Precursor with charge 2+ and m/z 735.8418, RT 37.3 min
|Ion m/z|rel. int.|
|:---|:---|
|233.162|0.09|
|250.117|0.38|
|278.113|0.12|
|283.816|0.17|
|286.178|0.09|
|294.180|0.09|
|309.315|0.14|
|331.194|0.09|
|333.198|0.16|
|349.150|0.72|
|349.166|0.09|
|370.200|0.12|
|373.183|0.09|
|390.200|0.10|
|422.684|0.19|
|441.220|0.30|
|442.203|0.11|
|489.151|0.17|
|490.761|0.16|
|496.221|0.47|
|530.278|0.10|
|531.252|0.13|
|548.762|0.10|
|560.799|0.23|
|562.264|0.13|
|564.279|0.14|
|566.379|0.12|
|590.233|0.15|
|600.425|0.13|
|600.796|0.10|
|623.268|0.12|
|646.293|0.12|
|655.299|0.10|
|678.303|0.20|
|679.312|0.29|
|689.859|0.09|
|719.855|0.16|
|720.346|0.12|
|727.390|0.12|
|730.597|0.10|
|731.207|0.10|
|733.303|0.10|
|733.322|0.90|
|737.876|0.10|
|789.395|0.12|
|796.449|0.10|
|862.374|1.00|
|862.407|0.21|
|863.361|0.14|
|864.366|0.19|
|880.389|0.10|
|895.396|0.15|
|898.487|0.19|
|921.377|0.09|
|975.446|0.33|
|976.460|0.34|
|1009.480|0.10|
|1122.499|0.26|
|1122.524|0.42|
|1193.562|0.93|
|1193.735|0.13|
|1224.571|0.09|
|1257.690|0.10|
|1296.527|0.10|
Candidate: [Carbamidomethyl]-GYAFIEYEHER, moderate, 70%; or something unlisted, very low, 30%
Precursor neutral mass: 1469.669 Da
Ion assignments: [(250.117, "a2"), (278.113, "b2"), (349.150, "b3"), (390.200, "int(FIE)"), (422.684, "y6-H2O^2+"), (441.220, "y3"), (496.221, "b4"), (720.346, "b6-H2O"), (733.322, "y5"), (862.374, "y6"), (975.446, "y7"), (1122.524, "y8"), (1193.562, "y9"), (1296.527, "b10")]

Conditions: Sample: Homo sapiens. Recorded for this sample: strain: FreeStyle 293-F; material: cells; treatment: vehicle (DMSO); time: 10 min. Enzyme used for proteolysis: trypsin.